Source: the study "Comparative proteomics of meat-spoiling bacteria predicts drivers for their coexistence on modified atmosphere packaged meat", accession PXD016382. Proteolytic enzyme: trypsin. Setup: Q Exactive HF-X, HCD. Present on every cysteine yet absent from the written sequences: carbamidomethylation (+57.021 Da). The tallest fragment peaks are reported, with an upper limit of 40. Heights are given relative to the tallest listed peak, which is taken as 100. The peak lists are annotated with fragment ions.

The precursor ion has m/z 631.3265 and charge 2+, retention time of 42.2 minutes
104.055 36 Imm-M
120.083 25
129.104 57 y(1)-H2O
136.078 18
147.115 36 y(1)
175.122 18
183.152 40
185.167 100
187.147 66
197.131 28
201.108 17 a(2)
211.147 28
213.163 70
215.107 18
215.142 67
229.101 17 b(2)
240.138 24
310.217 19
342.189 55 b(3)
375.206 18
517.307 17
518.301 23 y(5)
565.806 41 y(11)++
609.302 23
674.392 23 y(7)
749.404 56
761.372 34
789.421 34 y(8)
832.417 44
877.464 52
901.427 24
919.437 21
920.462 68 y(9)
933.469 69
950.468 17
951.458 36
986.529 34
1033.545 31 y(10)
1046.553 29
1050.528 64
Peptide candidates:
#1 MPIMDGVAATQK | 99%
PTMs: none
Chemical formula: C53H92N14O17S2
Calculated monoisotopic mass: 1260.6206 Da
Neutral mass: 1260.638 Da
Stretches of unproven order: G6-V7, A8-Q11